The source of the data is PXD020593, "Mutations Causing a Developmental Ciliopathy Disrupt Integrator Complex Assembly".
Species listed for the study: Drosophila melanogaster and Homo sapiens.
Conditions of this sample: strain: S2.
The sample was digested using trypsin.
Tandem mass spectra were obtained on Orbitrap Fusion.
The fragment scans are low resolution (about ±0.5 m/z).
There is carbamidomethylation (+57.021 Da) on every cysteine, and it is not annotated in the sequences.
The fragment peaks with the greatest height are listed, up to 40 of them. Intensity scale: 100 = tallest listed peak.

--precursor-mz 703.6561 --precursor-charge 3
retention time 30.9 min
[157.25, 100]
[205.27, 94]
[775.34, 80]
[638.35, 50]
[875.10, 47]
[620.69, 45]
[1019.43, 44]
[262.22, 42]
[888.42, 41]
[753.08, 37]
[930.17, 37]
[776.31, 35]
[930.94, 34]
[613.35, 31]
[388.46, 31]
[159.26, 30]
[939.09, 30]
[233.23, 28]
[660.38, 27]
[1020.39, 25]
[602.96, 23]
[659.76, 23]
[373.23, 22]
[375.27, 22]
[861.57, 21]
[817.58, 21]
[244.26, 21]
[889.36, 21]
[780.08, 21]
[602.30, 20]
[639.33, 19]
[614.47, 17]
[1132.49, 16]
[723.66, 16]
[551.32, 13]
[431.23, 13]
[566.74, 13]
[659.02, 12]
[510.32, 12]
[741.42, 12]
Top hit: TMQDEWDALMIHSFTQR
Conf.: firm
Other candidates: none
Modified residues: none; Molecular formula: C91H137N25O29S2; Monoisotopic mass: 2107.9455 Da; Mass error: +0.4 ppm; Bonds covered: 11 of 16; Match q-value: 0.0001; Source protein: Pre-mRNA-processing factor 19 (Prp19, Q7KLW9); Protein's organism: Drosophila melanogaster; Observed mass: 2107.946 Da
Peak annotations: 551.32 -> y4, 638.35 -> y5, 775.34 -> y6, 388.46 -> y6++, 888.42 -> y7, 1019.43 -> y8, 510.32 -> y8++, 1132.49 -> y9, 566.74 -> y9++, 659.76 -> y11++, 753.08 -> y12++, 817.58 -> y13++, 875.10 -> y14++, 939.09 -> y15++, 780.08 -> b13++, 602.30 -> y10++ or b10-H2O++, 639.33 -> y5 M+1, 776.31 -> y6 M+1, 889.36 -> y7 M+1, 1020.39 -> y8 M+1